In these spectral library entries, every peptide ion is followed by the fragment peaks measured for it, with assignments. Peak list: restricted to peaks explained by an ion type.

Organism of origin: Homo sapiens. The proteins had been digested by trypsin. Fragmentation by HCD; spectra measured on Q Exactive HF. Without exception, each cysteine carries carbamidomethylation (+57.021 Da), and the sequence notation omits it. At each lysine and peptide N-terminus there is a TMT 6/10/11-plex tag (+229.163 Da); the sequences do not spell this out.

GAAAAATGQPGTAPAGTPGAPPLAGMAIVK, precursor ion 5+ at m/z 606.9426
141.066 43 <int(TG-H2O)>,
141.102 84 <int(AP-CO)>,
155.082 195 <int(PG)>,
157.134 73 <int(LA-CO)>,
159.076 121 <int(TG)>,
169.097 122 <int(AP)>,
173.092 41 <int(AT)>,
183.149 77 <int(PL-CO)>,
185.128 39 <int(LA)>,
186.087 62 <int(GQ)>,
189.069 39 <int(GM)>,
195.113 42 <int(PP)>,
211.144 48 <int(PL)>,
226.119 206 <int(QP)>,
230.170 205 <intact tag>,
238.119 222 <int(PGT-H2O)>,
256.129 96 <int(PGT)>,
260.106 59 <int(AGM)>,
283.140 51 <int(GQP)>,
287.135 60 <int(TGQ)>,
308.197 172 <int(PPL)>,
323.172 66 <int(PGAP)>,
327.166 153 <int(PGTA)>,
358.229 80 <b2>,
376.276 764 <y1>,
379.234 161 <int(APPL)>,
429.266 179 <b3>,
436.255 114 <int(PPLAG)>,
472.308 49 <a4>,
475.344 999 <y2>,
500.303 569 <b4>,
533.308 61 <int(PGAPPL)>,
543.346 55 <a5>,
567.296 49 <int(PPLAGM)>,
571.340 766 <b5>,
588.429 376 <y3>,
613.381 149 <y10 2+>,
642.377 568 <b6>,
659.465 235 <y4>,
743.424 144 <b7>,
782.436 53 <b8-H2O>,
790.506 40 <y5>,
800.447 100 <b8>,
847.527 109 <y6>,
900.510 82 <a9>,
910.495 74 <b9-H2O>,
918.564 74 <y7>,
928.505 356 <b9>,
1007.550 53 <b10-H2O>
ID confidence: 0.99